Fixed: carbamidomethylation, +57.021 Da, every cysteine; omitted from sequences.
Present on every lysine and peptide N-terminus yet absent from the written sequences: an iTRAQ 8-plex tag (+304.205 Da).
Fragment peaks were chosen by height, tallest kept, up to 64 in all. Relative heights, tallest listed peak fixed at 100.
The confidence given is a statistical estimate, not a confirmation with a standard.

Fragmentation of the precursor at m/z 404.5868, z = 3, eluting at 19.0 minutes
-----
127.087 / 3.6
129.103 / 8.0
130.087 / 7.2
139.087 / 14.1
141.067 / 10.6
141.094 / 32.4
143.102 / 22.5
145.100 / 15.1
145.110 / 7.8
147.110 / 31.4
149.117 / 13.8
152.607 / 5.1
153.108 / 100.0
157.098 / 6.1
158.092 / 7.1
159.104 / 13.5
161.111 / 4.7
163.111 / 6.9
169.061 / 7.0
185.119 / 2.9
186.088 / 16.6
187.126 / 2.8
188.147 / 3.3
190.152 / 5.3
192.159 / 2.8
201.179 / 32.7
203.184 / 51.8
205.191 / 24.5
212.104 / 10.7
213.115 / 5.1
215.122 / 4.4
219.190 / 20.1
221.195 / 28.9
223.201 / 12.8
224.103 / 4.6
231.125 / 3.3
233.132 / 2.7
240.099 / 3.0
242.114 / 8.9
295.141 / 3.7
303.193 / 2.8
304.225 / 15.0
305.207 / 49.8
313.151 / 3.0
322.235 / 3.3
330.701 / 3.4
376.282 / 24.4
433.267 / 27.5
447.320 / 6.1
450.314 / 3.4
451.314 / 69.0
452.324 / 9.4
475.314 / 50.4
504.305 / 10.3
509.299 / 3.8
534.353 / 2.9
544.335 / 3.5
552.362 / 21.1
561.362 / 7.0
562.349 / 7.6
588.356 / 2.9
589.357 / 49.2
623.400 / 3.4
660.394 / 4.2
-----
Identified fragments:
| m/z | ion |
|---|---|
| 451.314 | y1+ |
| 589.357 | b4+ |
| 433.267 | b2+ |
| 552.362 | y2+ |
| 561.362 | a4+ |
| 660.394 | b5+ |
| 623.400 | y3+ |
| 534.353 | y2-H2O+ |
Putative peptide: GAVGATK
Chance of being right: 0.95
Modified residues: only the fixed ones
Formula: C39[13C]14H94N14[15N]2O15
Calculated monoisotopic mass: 1210.7495 Da
Precursor error: -9.0 ppm
Bond coverage: 4 of 6
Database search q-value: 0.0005
Observed mass: 1210.739 Da
Order not shown by the fragments: G1-A2, V3-G4

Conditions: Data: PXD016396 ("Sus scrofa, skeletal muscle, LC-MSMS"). Origin (species): Sus scrofa domesticus. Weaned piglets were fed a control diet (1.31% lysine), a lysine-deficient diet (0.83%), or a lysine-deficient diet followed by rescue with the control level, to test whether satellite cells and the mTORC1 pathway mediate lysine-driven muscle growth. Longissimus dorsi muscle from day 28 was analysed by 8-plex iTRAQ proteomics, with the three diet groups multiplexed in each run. Enzyme: trypsin. Spectra were acquired by HCD fragmentation; the instrument was Orbitrap Fusion.